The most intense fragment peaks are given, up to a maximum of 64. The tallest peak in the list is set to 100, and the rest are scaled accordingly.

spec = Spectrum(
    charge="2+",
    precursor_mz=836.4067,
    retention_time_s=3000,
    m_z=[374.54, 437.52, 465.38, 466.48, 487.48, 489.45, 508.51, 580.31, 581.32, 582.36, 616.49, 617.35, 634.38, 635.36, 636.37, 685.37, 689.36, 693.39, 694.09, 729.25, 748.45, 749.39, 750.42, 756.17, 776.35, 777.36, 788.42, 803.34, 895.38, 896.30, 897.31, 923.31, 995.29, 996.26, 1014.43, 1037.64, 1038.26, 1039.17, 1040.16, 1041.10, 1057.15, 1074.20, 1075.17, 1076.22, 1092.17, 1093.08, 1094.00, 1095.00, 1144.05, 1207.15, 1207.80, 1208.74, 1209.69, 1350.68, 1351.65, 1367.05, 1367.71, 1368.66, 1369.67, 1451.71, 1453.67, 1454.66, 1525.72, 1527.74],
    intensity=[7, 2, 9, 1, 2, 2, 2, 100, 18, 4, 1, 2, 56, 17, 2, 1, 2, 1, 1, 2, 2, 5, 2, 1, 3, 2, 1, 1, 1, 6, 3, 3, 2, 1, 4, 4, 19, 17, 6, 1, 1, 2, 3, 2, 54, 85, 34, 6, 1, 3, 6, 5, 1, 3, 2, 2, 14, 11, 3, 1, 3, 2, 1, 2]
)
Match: [+304.2054]-C[+57.0215]DPVFDFGTGPR, high
Mods: an iTRAQ 8-plex tag on the N-terminus and carbamidomethylation on C1
Molecular formula: C67[13C]7H110N19[15N]O22S
Calculated mass: 1670.8029 Da
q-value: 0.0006
Source protein: Eukaryotic translation initiation factor 2A (Eif2a, A0A8I6GH40)
Interpreted peaks:
mz,ion
465.38,b1
466.48,b1 isotope
487.48,y5
580.31,b2
581.32,b2 isotope
634.38,y6
635.36,y6 isotope
748.45,a4
749.39,y7
750.42,y7 isotope
776.35,b4
777.36,b4 isotope
896.30,y8
897.31,y8 isotope
923.31,b5
1038.26,b6
1207.80,y11
1208.74,y11 isotope

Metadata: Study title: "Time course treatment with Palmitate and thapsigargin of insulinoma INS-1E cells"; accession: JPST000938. Sample organism: Rattus rattus. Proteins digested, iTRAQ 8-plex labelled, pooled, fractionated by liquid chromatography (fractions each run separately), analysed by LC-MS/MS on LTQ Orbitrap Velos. Sample details: material: INS-1E insulinoma cells; strain: INS-1E. Digestion: trypsin. Setup: LTQ Orbitrap Velos, CID. Fragment m/z values are accurate only to about 0.5.